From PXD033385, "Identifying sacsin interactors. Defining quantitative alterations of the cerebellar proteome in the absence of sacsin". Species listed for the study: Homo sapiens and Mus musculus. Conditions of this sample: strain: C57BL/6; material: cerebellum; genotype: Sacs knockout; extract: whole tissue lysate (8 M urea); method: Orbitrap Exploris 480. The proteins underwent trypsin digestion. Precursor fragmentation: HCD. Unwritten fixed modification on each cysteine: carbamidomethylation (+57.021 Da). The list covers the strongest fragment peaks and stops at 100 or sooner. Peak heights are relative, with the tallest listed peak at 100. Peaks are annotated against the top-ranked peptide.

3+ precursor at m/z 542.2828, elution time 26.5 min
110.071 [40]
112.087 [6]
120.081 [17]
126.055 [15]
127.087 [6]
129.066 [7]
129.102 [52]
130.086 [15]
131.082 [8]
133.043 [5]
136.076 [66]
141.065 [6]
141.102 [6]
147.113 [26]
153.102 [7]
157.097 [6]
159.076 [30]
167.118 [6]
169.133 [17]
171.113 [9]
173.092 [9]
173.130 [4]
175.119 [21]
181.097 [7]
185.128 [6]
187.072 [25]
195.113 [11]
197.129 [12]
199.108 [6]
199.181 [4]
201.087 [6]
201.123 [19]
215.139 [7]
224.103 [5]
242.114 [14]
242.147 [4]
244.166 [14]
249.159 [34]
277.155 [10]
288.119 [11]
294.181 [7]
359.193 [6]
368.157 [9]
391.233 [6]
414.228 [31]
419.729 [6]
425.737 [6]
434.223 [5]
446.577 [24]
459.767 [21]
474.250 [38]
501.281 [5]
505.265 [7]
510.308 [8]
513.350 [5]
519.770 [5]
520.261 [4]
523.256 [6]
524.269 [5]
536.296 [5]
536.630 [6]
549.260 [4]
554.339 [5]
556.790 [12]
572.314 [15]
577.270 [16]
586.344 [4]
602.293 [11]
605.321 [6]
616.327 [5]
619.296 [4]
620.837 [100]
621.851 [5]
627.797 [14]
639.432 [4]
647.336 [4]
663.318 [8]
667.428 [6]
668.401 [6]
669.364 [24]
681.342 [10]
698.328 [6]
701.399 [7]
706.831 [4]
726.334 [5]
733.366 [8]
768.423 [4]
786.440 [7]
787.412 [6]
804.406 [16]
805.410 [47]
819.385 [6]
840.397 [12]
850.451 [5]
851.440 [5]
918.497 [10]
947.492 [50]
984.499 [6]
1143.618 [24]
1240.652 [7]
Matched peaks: 112.087 is immonium R-NH3, 129.102 is y(1)-H2O, 130.086 is y(1)-NH3, 136.076 is immonium Y, 147.113 is y(1), 159.076 is a(2), 187.072 is b(2), 199.108 is y(3)++, 288.119 is b(3), 294.181 is PPV internal, 391.233 is PPPV internal, 446.577 is y(12)+++, 474.250 is y(8)++, 572.314 is y(10)++, 620.837 is y(11)++, 669.364 is y(12)++, 850.451 is y(7), 947.492 is y(8), 1143.618 is y(10)
Top hit: DATPPPVPAERPSYK, 0.99
Modifications: none; Cleavages seen: 8 of 14; Order not fixed by the main ion series: D1-A2, P6-V7, A9-P12, S13-Y14